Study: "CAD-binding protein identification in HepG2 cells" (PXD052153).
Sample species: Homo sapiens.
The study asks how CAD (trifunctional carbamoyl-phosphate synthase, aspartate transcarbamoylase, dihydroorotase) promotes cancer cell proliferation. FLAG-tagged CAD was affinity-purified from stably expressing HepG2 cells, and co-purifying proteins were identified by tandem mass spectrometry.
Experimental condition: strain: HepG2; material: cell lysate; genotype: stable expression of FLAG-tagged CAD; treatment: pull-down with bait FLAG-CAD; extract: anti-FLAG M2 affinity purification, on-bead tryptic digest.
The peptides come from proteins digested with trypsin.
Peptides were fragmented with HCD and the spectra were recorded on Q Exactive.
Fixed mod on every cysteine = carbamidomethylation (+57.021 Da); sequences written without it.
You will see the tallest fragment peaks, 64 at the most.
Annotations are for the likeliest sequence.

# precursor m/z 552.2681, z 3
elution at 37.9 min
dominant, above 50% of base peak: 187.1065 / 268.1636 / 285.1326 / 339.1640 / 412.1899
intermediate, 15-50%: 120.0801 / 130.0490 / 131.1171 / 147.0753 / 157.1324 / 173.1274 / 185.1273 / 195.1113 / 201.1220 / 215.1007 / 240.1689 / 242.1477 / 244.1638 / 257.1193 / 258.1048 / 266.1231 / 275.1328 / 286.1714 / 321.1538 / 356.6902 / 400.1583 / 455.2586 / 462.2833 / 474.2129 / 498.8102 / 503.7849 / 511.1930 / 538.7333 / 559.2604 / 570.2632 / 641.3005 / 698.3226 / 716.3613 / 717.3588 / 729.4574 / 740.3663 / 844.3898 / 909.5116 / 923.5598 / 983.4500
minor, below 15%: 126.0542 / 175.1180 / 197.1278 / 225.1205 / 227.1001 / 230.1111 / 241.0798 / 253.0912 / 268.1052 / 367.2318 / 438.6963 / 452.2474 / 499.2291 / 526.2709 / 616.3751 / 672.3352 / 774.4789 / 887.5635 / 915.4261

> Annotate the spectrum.
412.1899 is y3 | 641.3005 is b5 | 559.2604 is y4 | 147.0753 is y1 | 258.1048 is y2-NH3 | 400.1583 is int. FHD | 130.0490 is y1-NH3 | 275.1328 is y2 | 844.3898 is y7 | 242.1477 is b2 | 321.1538 is b5²⁺ | 120.0801 is F immonium | 983.4500 is b9 | 740.3663 is b6 | 698.3226 is y12-H2O²⁺ | 915.4261 is y8 | 672.3352 is y5 | 526.2709 is b4 | 225.1205 is b2-NH3 | 499.2291 is int. FHDV

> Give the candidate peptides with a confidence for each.
LQFHDVAGDIFHQQ
Match confidence: almost certain, 99%

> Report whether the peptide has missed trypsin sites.
It has none.

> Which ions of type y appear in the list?
y1, y2, y3, y4, y5, y7 and y8.